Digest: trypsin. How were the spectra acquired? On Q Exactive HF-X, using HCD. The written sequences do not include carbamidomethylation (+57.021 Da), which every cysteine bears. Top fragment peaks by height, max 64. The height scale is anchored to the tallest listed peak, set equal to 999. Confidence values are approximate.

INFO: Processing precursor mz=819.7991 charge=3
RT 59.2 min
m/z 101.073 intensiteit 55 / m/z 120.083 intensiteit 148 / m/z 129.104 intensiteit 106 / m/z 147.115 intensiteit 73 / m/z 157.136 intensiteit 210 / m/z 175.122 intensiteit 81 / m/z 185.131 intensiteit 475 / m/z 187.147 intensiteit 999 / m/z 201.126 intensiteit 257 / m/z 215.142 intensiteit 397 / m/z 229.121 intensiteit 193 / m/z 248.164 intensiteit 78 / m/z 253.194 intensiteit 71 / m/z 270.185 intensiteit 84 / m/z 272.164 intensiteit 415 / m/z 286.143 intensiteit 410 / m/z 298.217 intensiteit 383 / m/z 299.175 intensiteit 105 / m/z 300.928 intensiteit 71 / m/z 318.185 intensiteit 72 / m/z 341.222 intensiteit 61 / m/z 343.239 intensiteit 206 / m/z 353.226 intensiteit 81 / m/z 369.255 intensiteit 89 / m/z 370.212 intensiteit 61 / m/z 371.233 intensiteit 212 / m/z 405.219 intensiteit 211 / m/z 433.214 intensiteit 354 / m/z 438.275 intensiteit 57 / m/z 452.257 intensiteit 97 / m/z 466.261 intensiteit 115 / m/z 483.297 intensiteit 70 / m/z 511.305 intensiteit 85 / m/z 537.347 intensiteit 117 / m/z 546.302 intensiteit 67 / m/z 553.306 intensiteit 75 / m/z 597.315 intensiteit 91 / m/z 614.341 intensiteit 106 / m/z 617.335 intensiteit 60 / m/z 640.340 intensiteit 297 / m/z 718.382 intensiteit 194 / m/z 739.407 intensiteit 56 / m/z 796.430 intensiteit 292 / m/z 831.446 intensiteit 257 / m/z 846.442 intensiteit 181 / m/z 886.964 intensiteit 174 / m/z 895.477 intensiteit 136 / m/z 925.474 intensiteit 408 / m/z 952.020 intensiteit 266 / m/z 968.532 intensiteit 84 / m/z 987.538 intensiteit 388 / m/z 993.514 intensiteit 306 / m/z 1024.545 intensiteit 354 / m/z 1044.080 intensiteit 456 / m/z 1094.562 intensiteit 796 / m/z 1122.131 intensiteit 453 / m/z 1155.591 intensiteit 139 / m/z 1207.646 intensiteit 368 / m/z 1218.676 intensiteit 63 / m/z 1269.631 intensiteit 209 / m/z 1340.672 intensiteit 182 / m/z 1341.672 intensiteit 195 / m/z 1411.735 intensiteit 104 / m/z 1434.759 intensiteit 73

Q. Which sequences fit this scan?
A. {"TIGVLALQGAVSEHLSQIEGLGHK": "secure"}

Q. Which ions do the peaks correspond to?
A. 187.147 = a2 | 1044.080 = y20++ | 1122.131 = y22++ | 272.164 = b3 | 215.142 = b2 | 987.538 = y19++ | 952.020 = y18++ | 831.446 = y16++ | 371.233 = b4 | 343.239 = a4 | 886.964 = y17-NH3++ | 895.477 = y17++ | 537.347 = b6-H2O | 129.104 = y1-H2O | 299.175 = int. LQG | 511.305 = y5 | 270.185 = int. IGV | 968.532 = y9 | 353.226 = b4-H2O | 147.115 = y1 | 1434.759 = y13 | 1218.676 = y11 | 370.212 = int. ALQG | 341.222 = int. GVLA | 101.073 = Imm-Q
Another precursor seems to contribute: ALIANMVEGVSTGFTK, charge 2, m/z 819.44; its peaks: 185.131 = b2 | 248.164 = y2 | 298.217 = b3 | 369.255 = b4 | 452.257 = y4 | 483.297 = b5 | 553.306 = y5 | 614.341 = b6 | 640.340 = y6 | 739.407 = y7 | 796.430 = y8 | 925.474 = y9 | 1024.545 = y10 | 1155.591 = y11 | 1269.631 = y12 | 1340.672 = y13